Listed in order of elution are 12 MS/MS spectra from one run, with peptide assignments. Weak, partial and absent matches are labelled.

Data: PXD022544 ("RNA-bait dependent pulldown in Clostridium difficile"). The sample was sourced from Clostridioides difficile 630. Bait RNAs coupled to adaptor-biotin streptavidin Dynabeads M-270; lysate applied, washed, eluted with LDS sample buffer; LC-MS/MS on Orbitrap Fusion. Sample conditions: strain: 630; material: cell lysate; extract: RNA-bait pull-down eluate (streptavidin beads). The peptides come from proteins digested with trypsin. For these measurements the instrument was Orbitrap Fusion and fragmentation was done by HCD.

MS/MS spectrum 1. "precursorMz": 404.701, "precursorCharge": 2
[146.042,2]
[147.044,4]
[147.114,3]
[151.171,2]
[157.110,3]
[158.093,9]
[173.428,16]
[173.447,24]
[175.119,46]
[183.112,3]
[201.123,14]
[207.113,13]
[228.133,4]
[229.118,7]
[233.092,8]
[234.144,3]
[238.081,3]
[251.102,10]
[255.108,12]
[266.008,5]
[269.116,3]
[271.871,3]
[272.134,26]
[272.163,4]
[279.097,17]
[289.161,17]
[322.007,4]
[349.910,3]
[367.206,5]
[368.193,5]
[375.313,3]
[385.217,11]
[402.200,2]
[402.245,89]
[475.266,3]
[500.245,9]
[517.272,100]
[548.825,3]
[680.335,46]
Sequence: GAYDLNR (99%)
Taxon: Clostridioides difficile
Annotation: 175.119: y1, 289.161: y2, 402.245: y3, 517.272: y4, 680.335: y5, 158.093: y1-NH3, 272.134: y2-NH3, 385.217: y3-NH3, 500.245: y4-NH3, 201.123: internal DL-CO, 228.133: internal LN, 229.118: internal DL, 251.102: internal YD-CO, 279.097: internal YD

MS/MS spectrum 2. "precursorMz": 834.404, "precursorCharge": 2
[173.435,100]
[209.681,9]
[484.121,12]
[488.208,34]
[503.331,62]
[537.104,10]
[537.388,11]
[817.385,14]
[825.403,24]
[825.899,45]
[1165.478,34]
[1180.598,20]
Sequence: TRDDASGEAFDKISR (60%)
Annotation: 503.331: y4, 1180.598: y11, 488.208: b4, 1165.478: b11, 825.403: p-H2O 2+, 825.899: p-NH3 2+

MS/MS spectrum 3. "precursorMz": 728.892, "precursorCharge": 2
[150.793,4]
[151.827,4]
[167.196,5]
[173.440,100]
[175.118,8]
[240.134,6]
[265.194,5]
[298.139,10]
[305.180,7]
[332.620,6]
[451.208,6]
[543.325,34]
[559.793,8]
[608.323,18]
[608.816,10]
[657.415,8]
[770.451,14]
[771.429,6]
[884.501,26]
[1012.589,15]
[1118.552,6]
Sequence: DSLEKNNIPATVR (90%)
Taxon: Clostridioides difficile
Annotation: 175.118: y1, 543.325: y5, 770.451: y7, 884.501: y8, 1012.589: y9, 298.139: b3-H2O

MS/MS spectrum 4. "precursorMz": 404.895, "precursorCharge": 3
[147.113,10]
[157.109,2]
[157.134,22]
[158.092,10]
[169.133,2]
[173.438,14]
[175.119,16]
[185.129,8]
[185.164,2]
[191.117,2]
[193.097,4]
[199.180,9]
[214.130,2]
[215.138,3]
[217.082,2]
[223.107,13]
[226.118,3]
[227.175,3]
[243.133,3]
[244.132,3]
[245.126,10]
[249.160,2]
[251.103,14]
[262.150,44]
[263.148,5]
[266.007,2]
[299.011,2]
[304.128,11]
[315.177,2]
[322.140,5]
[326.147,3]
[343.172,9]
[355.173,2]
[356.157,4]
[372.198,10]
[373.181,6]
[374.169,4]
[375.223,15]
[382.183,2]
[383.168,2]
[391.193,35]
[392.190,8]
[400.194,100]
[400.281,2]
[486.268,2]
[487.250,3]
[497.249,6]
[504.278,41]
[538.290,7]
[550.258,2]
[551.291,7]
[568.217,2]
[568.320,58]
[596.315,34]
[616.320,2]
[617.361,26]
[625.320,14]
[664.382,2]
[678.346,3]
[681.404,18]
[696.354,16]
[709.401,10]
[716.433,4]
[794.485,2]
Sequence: RGEGPVLIESR (99%)
Taxon: Clostridioides difficile
Annotation: 175.119: y1, 262.150: y2, 391.193: y3, 504.278: y4, 617.361: y5, 716.433: y6, 214.130: b2, 343.172: b3, 400.194: b4, 497.249: b5, 596.315: b6, 709.401: b7, 157.109: y1-H2O, 158.092: y1-NH3, 245.126: y2-NH3, 373.181: y3-H2O, 374.169: y3-NH3, 486.268: y4-H2O, 487.250: y4-NH3, 244.132: y4-NH3 2+, 326.147: b3-NH3, 382.183: b4-H2O, 383.168: b4-NH3, 315.177: a3, 372.198: a4, 568.320: a6, 681.404: a7, 199.180: internal LI-CO, 215.138: internal IE-CO, 217.082: internal ES, 227.175: internal LI, 243.133: internal IE

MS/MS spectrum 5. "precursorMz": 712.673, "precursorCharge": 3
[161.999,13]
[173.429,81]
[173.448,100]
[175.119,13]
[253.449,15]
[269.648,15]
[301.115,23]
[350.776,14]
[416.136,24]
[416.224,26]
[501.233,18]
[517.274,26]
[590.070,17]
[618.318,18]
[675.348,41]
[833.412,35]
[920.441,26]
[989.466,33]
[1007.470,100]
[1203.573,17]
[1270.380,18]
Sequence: NGEDIVASETISSGTGTTGPSR (90%)
Taxon: Clostridioides difficile
Annotation: 175.119: y1, 416.224: y4, 517.274: y5, 618.318: y6, 675.348: y7, 833.412: y9, 920.441: y10, 1007.470: y11, 301.115: b3, 416.136: b4, 989.466: y11-H2O, 1203.573: y13-H2O

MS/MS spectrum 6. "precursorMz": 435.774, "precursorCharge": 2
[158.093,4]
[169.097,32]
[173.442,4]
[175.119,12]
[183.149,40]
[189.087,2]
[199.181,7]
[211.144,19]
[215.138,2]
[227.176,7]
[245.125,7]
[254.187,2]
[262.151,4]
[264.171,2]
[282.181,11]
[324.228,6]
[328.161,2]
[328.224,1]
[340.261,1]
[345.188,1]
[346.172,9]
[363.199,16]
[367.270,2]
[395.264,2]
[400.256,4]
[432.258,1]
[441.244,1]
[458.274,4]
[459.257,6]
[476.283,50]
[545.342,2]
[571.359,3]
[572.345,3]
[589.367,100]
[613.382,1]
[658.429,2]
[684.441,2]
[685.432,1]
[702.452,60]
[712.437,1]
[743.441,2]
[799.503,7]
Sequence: APIILTSR (99%)
Taxon: Clostridioides difficile
Annotation: 175.119: y1, 262.151: y2, 363.199: y3, 476.283: y4, 589.367: y5, 702.452: y6, 799.503: y7, 400.256: y7 2+, 169.097: b2, 282.181: b3, 395.264: b4, 158.093: y1-NH3, 245.125: y2-NH3, 345.188: y3-H2O, 346.172: y3-NH3, 458.274: y4-H2O, 459.257: y4-NH3, 571.359: y5-H2O, 572.345: y5-NH3, 684.441: y6-H2O, 264.171: b3-H2O, 254.187: a3, 367.270: a4, 183.149: internal PI-CO, 189.087: internal TS, 199.181: internal II-CO, 211.144: internal PI, 215.138: internal LT, 227.176: internal II, 324.228: internal PII, 328.224: internal ILT, 340.261: internal IIL

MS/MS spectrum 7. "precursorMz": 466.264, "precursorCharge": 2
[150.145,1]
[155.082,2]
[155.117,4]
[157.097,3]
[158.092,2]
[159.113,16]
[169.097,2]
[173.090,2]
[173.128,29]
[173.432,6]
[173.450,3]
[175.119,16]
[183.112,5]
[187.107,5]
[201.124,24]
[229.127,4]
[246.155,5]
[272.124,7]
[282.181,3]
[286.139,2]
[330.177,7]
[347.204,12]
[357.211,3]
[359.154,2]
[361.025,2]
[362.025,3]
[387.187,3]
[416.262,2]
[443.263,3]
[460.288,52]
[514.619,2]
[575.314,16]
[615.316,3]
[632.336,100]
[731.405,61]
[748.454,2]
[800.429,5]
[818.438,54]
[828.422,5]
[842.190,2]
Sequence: LSVGDITAR (99%)
Taxon: Clostridioides difficile
Annotation: 175.119: y1, 246.155: y2, 347.204: y3, 460.288: y4, 575.314: y5, 632.336: y6, 731.405: y7, 818.438: y8, 201.124: b2, 357.211: b4, 158.092: y1-NH3, 229.127: y2-NH3, 330.177: y3-NH3, 443.263: y4-NH3, 615.316: y6-NH3, 800.429: y8-H2O, 183.112: b2-H2O, 282.181: b3-H2O, 173.128: a2, 155.082: internal TA-H2O, 157.097: internal VG, 159.113: internal SV-CO, 169.097: internal SV-H2O, 173.090: internal TA, 187.107: internal SV, 272.124: internal VGD, 286.139: internal GDI, 359.154: internal SVGD, 387.187: internal GDIT

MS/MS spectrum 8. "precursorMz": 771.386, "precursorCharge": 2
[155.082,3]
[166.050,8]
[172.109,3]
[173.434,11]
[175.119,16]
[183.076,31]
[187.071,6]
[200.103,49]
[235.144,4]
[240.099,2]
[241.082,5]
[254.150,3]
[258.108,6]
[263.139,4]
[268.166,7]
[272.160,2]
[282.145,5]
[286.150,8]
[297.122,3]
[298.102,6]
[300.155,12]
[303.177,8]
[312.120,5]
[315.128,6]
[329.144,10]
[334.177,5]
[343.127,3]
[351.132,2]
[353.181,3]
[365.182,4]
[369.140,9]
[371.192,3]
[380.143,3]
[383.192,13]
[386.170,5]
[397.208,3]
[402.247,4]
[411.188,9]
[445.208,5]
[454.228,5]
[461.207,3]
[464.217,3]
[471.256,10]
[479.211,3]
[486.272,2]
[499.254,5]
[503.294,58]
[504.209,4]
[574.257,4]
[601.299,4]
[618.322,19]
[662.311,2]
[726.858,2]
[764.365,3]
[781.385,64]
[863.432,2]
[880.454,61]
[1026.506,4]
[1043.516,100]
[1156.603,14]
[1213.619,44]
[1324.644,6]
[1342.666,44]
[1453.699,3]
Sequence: AQEGLYVYDTVQR (99%)
Taxon: Clostridioides difficile
Annotation: 175.119: y1, 303.177: y2, 402.247: y3, 503.294: y4, 618.322: y5, 781.385: y6, 880.454: y7, 1043.516: y8, 1156.603: y9, 1213.619: y10, 1342.666: y11, 200.103: b2, 329.144: b3, 386.170: b4, 499.254: b5, 662.311: b6, 286.150: y2-NH3, 486.272: y4-NH3, 601.299: y5-NH3, 764.365: y6-NH3, 863.432: y7-NH3, 1324.644: y11-H2O, 1453.699: y12-NH3, 726.858: y12-H2O 2+, 183.076: b2-NH3, 312.120: b3-NH3, 369.140: b4-NH3, 172.109: a2, 471.256: a5, 187.071: internal EG, 235.144: internal YV-CO, 240.099: internal QE-H2O, 258.108: internal QE, 263.139: internal YV, 282.145: internal EGL-H2O, 297.122: internal QEG-H2O, 300.155: internal EGL, 315.128: internal QEG, 334.177: internal GLY, 380.143: internal YDT, 479.211: internal VYDT

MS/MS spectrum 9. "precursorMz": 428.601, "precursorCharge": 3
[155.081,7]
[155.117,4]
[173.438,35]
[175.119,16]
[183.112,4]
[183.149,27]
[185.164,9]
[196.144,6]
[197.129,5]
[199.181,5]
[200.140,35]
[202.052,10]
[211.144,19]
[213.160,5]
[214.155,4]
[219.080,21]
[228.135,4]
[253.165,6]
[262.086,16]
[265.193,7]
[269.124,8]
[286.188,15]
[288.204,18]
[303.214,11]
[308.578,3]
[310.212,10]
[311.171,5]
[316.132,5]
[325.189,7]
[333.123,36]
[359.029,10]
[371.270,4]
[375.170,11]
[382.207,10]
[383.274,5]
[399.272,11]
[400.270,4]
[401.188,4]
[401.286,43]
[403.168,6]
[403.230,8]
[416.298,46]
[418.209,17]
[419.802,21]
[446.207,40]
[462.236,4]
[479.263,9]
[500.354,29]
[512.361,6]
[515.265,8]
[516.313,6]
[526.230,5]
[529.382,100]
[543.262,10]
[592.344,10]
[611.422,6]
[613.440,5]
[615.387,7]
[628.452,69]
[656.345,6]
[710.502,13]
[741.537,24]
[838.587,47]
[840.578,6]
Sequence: AM(ox)NLPLVIIRK (99%)
Taxon: Clostridioides difficile
Annotation: 303.214: y2, 416.298: y3, 529.382: y4, 265.193: y4 2+, 628.452: y5, 741.537: y6, 371.270: y6 2+, 838.587: y7, 419.802: y7 2+, 219.080: b2, 333.123: b3, 446.207: b4, 543.262: b5, 656.345: b6, 286.188: y2-NH3, 399.272: y3-NH3, 200.140: y3-NH3 2+, 512.361: y4-NH3, 611.422: y5-NH3, 155.081: b2-CH4SO, 269.124: b3-CH4SO, 382.207: b4-CH4SO, 479.263: b5-CH4SO, 526.230: b5-NH3, 592.344: b6-CH4SO, 515.265: a5, 183.149: internal LP-CO, 185.164: internal LV-CO, 211.144: internal LP, 213.160: internal LV, 228.135: internal NL, 262.086: internal M(ox)N, 310.212: internal PLV, 325.189: internal NLP, 375.170: internal M(ox)NL, 383.274: internal IIR

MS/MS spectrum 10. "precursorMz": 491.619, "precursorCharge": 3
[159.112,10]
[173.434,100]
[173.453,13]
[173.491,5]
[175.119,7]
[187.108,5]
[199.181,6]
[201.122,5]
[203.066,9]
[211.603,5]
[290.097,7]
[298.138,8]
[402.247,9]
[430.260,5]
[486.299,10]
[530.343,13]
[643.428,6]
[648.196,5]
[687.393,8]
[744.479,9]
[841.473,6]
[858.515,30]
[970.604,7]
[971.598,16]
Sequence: VSDSLLNTIKLNR (99%)
Taxon: Clostridioides difficile
Annotation: 175.119: y1, 402.247: y3, 530.343: y4, 643.428: y5, 744.479: y6, 858.515: y7, 971.598: y8, 486.299: y8 2+, 687.393: y12 2+, 187.108: b2, 159.112: a2, 201.122: internal SL, 203.066: internal SD, 290.097: internal SDS

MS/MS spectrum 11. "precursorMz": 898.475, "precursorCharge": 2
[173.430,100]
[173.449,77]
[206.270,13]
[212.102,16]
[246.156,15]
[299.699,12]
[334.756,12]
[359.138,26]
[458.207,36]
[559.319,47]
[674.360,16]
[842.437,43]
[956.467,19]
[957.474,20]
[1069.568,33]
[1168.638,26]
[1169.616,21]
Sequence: GIPNM(ox)VVLNPADALEAR (90%)
Taxon: Clostridioides difficile
Annotation: 246.156: y2, 559.319: y5, 674.360: y6, 842.437: y8, 956.467: y9, 1069.568: y10, 1168.638: y11, 359.138: internal PNM(ox), 458.207: internal PNM(ox)V, 957.474: y9 iso1

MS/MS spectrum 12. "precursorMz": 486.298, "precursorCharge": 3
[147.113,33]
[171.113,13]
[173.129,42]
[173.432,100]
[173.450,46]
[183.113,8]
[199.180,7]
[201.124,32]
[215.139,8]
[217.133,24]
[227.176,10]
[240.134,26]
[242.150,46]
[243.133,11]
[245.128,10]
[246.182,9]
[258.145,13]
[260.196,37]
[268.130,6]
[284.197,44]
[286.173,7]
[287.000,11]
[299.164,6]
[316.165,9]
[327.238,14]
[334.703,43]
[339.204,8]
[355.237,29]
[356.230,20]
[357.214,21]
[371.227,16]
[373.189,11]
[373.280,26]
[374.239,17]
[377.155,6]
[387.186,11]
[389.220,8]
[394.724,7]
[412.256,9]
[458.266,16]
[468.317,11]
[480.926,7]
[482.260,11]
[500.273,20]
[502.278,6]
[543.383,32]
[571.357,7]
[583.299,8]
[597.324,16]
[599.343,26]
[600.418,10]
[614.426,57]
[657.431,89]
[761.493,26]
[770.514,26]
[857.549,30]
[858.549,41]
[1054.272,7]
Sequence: IEKEVPFAGILLK (99%)
Taxon: Clostridioides difficile
Annotation: 147.113: y1, 260.196: y2, 373.280: y3, 543.383: y5, 614.426: y6, 761.493: y7, 858.549: y8, 243.133: b2, 371.227: b3, 500.273: b4, 599.343: b5, 482.260: b4-H2O, 215.139: a2, 242.150: internal AGI, 284.197: internal GIL, 316.165: internal PFA, 339.204: internal KEV-H2O, 357.214: internal KEV, 373.189: internal PFAG, 387.186: internal EKE, 389.220: internal FAGI